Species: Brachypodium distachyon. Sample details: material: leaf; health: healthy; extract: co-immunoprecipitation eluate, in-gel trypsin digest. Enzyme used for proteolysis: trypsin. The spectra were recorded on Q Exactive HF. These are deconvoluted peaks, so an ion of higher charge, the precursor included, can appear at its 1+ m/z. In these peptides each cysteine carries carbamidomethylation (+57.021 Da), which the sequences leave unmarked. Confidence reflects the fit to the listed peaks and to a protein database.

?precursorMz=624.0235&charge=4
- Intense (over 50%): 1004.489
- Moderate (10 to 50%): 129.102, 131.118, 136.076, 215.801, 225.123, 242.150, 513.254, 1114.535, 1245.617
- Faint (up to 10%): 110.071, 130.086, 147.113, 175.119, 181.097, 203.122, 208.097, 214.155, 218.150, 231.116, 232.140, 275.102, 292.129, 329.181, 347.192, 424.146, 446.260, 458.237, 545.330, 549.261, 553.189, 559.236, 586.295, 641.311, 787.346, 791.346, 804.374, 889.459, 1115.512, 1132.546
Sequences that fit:
1) YQSGGYEKPSYGGGEEYQGSHGR (90%)
Modified residues: none; Formula: C107H149N31O39; Monoisotopic mass: 2492.0629 Da; Protein: Uncharacterized protein (LOC100831623, I1GZI2); Location: 332-354; Observed mass: 2492.065 Da; Stretches of unproven order: Y1-Q2, S3-E16, G19-H21
Interpreted peaks: 110.07 = immonium H; 136.08 = immonium Y; 175.12 = y1; 232.14 = y2; 275.10 = b2-NH3; 292.13 = b2; 513.25 = y5; 641.31 = y6; 787.35 = y7-NH3; 804.37 = y7